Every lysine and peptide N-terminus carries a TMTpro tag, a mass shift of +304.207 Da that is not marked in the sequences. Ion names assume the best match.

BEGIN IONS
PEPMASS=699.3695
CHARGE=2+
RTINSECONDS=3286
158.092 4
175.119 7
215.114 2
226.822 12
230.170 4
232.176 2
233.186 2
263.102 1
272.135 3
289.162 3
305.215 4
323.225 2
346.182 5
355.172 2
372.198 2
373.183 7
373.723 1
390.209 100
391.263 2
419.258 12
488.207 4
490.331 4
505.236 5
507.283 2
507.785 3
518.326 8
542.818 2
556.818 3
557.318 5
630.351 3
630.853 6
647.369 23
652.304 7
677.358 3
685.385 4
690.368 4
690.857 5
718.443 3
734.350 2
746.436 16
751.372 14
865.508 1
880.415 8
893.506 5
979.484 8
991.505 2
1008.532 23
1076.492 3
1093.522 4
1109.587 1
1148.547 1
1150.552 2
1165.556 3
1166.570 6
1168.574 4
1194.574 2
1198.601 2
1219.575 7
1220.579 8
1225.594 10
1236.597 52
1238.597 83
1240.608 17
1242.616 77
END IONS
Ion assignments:
- y1, 175.119
- y3, 289.162
- y4, 390.209
- y5, 505.236
- y6, 652.304
- y7, 751.372
- y8, 880.415
- y9, 979.484
- b1, 419.258
- b2, 518.326
- b3, 647.369
- b4, 746.436
- b5, 893.506
- b6, 1008.532
- b7, 1109.587
- y1-NH3, 158.092
- y2-NH3, 215.114
- y3-NH3, 272.135
- y4-H2O, 372.198
- y4-NH3, 373.183
- y5-NH3, 488.207
- y7-NH3, 734.350
- b6-NH3, 991.505
- a1, 391.263
- a2, 490.331
- a4, 718.443
- a5, 865.508
- parent-H2O++, 690.368
- parent-NH3++, 690.857
- internal FD, 263.102
- tag ion, 305.215
Peptide: NVEVFDTGGR [99%]
PTMs: only the fixed ones
Theoretical neutral mass: 1396.7271 Da
Precursor mass error: -1.9 ppm
Matched intensity: 46%
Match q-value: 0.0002

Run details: The enzyme used for digestion was trypsin. Instrument = Orbitrap Fusion Lumos.